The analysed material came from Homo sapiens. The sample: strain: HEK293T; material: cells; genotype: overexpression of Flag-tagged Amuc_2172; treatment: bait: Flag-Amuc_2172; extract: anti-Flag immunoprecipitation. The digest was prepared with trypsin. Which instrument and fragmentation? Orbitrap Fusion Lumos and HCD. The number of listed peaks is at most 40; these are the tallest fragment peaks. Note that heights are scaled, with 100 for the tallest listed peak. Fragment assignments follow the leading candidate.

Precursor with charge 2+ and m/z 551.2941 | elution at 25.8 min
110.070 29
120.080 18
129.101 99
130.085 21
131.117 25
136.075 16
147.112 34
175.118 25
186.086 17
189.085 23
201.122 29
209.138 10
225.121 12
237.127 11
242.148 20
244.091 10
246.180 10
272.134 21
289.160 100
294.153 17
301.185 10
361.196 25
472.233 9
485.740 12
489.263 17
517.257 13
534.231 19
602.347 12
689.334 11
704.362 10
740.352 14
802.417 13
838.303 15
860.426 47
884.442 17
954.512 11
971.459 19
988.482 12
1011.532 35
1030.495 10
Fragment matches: y1 147.11; y2 246.18; y4 489.26; y5 602.35; y7 860.43; y8 988.48; b2 242.15; y1-H2O 129.10; y1-NH3 130.09; y4-NH3 472.23; y8-NH3 971.46; y8-H2O(2+) 485.74; b2-NH3 225.12
Putative peptide: LQEEINEVK, near certain
Molecular formula: C47H80N12O18; Theoretical neutral mass: 1100.5714 Da; Error: +2.1 ppm; Matched intensity: 37%; Backbone bonds with an ion: 6 of 8; From protein: Inhibitor of nuclear factor kappa-B kinase-interacting protein (IKBIP, Q70UQ0); Protein positions: 122-130; Neutral mass: 1100.574 Da; Order not fixed by the main ion series: N6-E7